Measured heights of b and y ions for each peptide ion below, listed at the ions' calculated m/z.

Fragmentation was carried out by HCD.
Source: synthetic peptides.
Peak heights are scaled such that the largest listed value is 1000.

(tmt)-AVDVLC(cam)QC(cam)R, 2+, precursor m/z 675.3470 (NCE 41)
```
	175.119, 250 y1
	301.207, 290 b1
	335.150, 70 y2
	400.276, 110 b2
	463.208, 60 y3
	515.303, 1000 b3
	614.371, 480 b4
	623.239, 70 y4
	727.455, 190 b5
	736.323, 70 y5
	835.391, 370 y6
	887.486, 40 b6
	950.418, 90 y7
	1049.487, 50 y8
```

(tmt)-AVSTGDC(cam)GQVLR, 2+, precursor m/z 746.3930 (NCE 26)
```
	175.119, 239 y1
	288.203, 28 y2
	301.207, 321 b1
	387.271, 18 y3
	400.276, 339 b2
	487.308, 119 b3
	515.330, 9 y4
	572.352, 28 y5
	588.355, 73 b4
	645.377, 28 b5
	732.382, 1000 y6
	760.404, 917 b6
	904.431, 73 y8
	920.435, 46 b7
	977.456, 28 b8
	1005.478, 83 y9
	1092.510, 257 y10
	1105.515, 92 b9
	1191.579, 183 y11
	1204.583, 83 b10
	1317.667, 110 b11
```

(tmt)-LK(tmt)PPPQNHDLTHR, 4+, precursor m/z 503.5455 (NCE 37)
```
	175.119, 550 y1
	312.178, 60 y2
	321.172, 20 y5(2+)
	343.254, 60 b1
	350.760, 1000 b2(2+)
	389.701, 150 y6(2+)
	399.286, 230 b3(2+)
	413.226, 160 y3
	446.723, 30 y7(2+)
	447.812, 50 b4(2+)
	457.615, 40 b8(3+)
	495.957, 250 b9(3+)
	526.310, 400 y4
	559.279, 30 y9(2+)
	560.368, 340 b6(2+)
	607.805, 40 y10(2+)
	617.390, 380 b7(2+)
	641.337, 490 y5
	656.331, 50 y11(2+)
	700.512, 170 b2
	743.433, 20 b9(2+)
	778.395, 130 y6
	892.438, 110 y7
	1020.497, 30 y8
	1117.550, 30 y9
```

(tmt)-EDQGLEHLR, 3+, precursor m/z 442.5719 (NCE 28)
```
	175.119, 440 y1
	213.135, 780 y3(2+)
	277.656, 330 y4(2+)
	288.203, 520 y2
	334.198, 310 y5(2+)
	359.213, 110 b1
	362.709, 390 y6(2+)
	425.262, 1000 y3
	426.738, 160 y7(2+)
	474.240, 730 b2
	484.251, 20 y8(2+)
	519.756, 110 b7(2+)
	554.305, 940 y4
	576.298, 20 b8(2+)
	602.298, 130 b3
	659.320, 870 b4
	667.389, 140 y5
	724.410, 200 y6
	772.404, 160 b5
	901.446, 100 b6
```